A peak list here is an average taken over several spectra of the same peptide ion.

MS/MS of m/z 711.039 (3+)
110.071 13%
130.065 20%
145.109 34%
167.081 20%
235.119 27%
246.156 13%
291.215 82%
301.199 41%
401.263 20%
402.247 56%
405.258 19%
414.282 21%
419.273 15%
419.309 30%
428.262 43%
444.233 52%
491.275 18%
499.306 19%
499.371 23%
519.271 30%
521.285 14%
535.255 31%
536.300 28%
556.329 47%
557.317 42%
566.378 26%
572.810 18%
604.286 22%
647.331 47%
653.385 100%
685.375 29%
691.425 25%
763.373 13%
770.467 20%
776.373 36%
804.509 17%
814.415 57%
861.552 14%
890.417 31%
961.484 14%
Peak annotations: 653.385 = y4, 291.215 = y1, 814.415 = b6, 402.247 = y2-NH3, 444.233 = b3, 556.329 = y3, 557.317 = b4, 145.109 = cleaved tag, 685.375 = b5, 235.119 = internal PH, 401.263 = y2-H2O, 419.273 = y2, 961.484 = b7, 110.071 = Imm-H
Likeliest peptide: (+144.10)-GNQLQEFAAMLMPHQK(+144.10)
Conf.: very strong, 99%
Elemental formula: C88[13C]6H151N25[15N]2O25S2
Cleavages seen: 9 of 15
Order not fixed by the main ion series: G1-Q3, A8-M12

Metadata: Derived from Plasmodium falciparum. Ion dissociation was performed by HCD.